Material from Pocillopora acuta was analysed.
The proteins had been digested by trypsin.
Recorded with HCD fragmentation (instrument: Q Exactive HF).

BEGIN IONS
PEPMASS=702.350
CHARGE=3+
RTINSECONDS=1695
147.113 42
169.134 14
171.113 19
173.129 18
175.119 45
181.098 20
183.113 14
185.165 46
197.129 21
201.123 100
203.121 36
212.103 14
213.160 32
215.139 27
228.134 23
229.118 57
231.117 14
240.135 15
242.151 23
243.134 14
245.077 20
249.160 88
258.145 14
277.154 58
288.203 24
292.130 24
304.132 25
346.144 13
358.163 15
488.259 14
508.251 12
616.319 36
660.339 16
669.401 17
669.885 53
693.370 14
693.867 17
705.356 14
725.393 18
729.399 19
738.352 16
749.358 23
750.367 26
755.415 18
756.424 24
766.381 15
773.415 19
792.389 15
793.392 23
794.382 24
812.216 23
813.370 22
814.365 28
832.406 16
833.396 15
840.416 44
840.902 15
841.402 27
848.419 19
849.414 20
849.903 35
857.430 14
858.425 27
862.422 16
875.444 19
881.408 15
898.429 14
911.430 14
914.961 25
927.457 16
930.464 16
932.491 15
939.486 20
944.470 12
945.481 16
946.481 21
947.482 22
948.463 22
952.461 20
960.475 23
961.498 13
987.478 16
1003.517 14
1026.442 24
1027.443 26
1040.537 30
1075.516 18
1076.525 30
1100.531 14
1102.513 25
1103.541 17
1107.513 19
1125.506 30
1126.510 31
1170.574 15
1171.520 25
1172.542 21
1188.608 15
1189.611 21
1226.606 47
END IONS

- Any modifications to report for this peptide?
  No, there is none to report.

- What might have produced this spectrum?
  LYIQLDEKDEEIQNQAR
Certainty: highly likely, 90%
Could also be: none in contention

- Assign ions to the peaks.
  a2 = 249.16 | b2 = 277.15 | y1 = 175.12 | y7-H2O = 840.42 | y5 = 616.32 | y14-NH3(2+) = 849.90 | y7-NH3 = 841.40 | y14(2+) = 858.43 | y15(2+) = 914.96 | y9 = 1102.51 | y13(2+) = 794.38 | y14-H2O(2+) = 849.41 | b7 = 875.44 | y6 = 729.40 | b15(2+) = 930.46 | y8 = 987.48 | internal LDE = 358.16 | y4 = 488.26 | b7-H2O = 857.43

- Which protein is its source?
  Kinesin heavy chain (pdam_00010580, A0A3M6UUH2, Pocillopora damicornis), residues 422 to 438 (not unique: other genes encoding it, 1).

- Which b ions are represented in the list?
  b2, b7 and b15.

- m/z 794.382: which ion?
  The peak at m/z 794.382 is y13(2+): the last 13 residues (LDEKDEEIQNQAR), charge 2+.